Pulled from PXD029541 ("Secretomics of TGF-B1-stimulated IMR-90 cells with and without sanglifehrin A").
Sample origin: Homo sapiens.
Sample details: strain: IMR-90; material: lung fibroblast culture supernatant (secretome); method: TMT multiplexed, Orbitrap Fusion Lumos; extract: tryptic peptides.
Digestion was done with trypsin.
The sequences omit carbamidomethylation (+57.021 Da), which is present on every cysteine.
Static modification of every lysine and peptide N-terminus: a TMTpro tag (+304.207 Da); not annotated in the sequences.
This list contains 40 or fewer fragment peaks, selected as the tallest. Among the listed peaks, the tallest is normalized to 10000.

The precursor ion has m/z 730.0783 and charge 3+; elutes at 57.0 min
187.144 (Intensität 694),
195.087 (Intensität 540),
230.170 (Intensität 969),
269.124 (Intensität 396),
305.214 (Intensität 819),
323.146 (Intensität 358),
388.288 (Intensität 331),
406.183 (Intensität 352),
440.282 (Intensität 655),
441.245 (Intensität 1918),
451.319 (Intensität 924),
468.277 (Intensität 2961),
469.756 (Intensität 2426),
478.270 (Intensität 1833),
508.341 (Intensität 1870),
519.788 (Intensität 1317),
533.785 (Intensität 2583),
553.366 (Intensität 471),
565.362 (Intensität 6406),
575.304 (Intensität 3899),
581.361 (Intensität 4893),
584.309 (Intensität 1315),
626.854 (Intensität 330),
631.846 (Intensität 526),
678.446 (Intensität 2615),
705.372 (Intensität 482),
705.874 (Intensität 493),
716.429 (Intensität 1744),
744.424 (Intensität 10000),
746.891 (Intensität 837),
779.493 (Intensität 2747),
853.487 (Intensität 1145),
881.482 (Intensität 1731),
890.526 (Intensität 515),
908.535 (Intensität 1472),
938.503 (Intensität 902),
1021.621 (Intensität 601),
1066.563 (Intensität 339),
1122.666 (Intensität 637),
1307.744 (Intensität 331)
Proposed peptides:
1. YLYHGQTLETLGGK | 99%
Elemental formula: C88[13C]14H160N20[15N]4O28; Calculated mass: 2187.2185 Da; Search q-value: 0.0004; Taxon: Homo sapiens; Measured neutral mass: 2187.213 Da; Order taken from the database: none
Fragment matches: 195.087: internal HG; 305.214: tag ion; 323.146: internal HGQ; 440.282: a(1); 441.245: b(4)^2+; 451.319: y(1); 468.277: b(1); 469.756: b(5)^2+; 508.341: y(2); 533.785: b(6)^2+; 553.366: a(2); 565.362: y(3); 575.304: b(7)-18^2+; 581.361: b(2); 584.309: b(7)^2+; 631.846: b(8)-18^2+; 678.446: y(4); 705.372: b(9)^2+; 705.874: b(9)^2+ iso1; 716.429: a(3); 744.424: b(3); 746.891: b(10)-18^2+; 779.493: y(5); 853.487: a(4); 881.482: b(4); 890.526: y(6)-18; 908.535: y(6); 938.503: b(5); 1021.621: y(7); 1066.563: b(6); 1122.666: y(8); 1307.744: y(10)